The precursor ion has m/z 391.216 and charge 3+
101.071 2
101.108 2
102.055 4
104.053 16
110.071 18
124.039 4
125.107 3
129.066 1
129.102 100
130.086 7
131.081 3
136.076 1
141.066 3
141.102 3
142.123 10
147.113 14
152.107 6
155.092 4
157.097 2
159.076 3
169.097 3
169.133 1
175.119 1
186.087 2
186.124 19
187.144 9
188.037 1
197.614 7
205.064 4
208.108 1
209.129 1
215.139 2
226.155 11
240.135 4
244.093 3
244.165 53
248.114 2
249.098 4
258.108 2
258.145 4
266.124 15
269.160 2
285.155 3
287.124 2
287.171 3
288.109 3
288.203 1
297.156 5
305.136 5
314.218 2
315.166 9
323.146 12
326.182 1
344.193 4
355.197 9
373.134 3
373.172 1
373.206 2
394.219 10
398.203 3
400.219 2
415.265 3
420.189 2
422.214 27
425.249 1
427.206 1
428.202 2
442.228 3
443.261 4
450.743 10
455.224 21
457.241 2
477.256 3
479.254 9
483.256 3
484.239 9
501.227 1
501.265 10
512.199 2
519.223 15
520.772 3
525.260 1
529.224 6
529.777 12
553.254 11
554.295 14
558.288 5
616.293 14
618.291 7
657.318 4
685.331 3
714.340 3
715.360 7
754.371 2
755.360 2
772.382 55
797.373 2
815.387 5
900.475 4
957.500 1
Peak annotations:
mz,ion
147.113,y1+
244.165,y2+
373.206,y3+
501.265,y4+
616.293,y5+
715.360,y6+
772.382,y7+
900.475,y8+
450.743,y8++
957.500,y9+
479.254,y9++
529.777,y10++
215.139,b2+
400.219,b8++
129.102,y1-H2O+
130.086,y1-NH3+
226.155,y2-H2O+
355.197,y3-H2O+
483.256,y4-H2O+
484.239,y4-NH3+
754.371,y7-H2O+
755.360,y7-NH3+
442.228,y8-NH3++
520.772,y10-H2O++
187.144,a2+
269.160,TGK-H2O internal
287.171,TGK internal
344.193,TGKG internal
373.134,DQE internal
101.071,immonium Q
101.108,immonium K
102.055,immonium E
Leading candidate: LTGKGVDQEPK [confident, 99%]
Mods: none; Explained intensity: 51%; Bonds covered: 10 of 10; Protein match: Cadherin-13 (CDH13, P55290); Species: Homo sapiens; Neutral mass: 1170.626 Da; Residues the ladder does not order: none

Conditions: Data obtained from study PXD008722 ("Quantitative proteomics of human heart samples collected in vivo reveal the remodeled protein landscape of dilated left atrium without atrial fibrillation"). Sample: Homo sapiens. Enzymatic digestion was performed using trypsin. Which instrument and fragmentation? Q Exactive and HCD.